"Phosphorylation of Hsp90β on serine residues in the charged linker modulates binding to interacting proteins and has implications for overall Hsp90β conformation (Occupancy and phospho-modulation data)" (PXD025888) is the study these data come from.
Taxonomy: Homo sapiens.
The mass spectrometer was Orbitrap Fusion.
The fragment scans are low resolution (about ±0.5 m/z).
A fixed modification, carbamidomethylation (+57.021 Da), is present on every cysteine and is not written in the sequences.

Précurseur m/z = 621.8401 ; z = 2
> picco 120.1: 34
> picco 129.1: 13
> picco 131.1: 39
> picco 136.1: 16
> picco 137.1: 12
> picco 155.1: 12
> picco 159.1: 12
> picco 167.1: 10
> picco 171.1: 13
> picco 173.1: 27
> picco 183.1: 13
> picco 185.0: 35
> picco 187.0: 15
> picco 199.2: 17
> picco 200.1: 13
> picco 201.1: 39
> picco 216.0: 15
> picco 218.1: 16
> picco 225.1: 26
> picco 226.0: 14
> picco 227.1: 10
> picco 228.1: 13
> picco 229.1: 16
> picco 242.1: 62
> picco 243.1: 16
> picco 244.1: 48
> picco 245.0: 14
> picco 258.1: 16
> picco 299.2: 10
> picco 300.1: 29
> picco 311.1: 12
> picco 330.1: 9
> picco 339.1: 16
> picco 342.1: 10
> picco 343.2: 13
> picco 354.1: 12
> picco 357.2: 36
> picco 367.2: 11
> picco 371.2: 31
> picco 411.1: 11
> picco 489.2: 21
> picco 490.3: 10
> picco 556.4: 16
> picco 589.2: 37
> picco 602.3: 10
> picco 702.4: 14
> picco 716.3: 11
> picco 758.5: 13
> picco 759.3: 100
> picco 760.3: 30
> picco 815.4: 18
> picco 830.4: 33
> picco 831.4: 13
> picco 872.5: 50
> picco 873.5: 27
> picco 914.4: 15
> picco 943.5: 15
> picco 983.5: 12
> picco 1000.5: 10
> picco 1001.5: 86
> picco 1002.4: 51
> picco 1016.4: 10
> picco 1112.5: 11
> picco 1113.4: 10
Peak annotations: 185.0 is y1+ +R(+10.01); 589.2 is y5+; 702.4 is y6+ +L; 759.3 is y7+ +G; 872.5 is y8+ +I; 1001.5 is y9+ +E; 242.1 is b2+ +LQ; 371.2 is b3+ +E; 167.1 is y1-H2O+; 983.5 is y9-H2O+; 1112.5 is y10-NH3+; 225.1 is b2-NH3+; 354.1 is b3-NH3+; 343.2 is a3+; 120.1 is imm. F; 760.3 is y7+ iso1; 873.5 is y8+ iso1; 1002.4 is y9+ iso1
Likeliest peptide: LQEIGLGAFER(+10.01)
Match probability: 0.99
Modified residues: a heavy SILAC label on R11; Monoisotopic mass: 1241.6644 Da; Precursor error: +1.0 ppm; Bonds covered: 6 of 10; Taxon: Homo sapiens; Measured neutral mass: 1241.666 Da; Stretches of unproven order: L1-Q2, G7-E10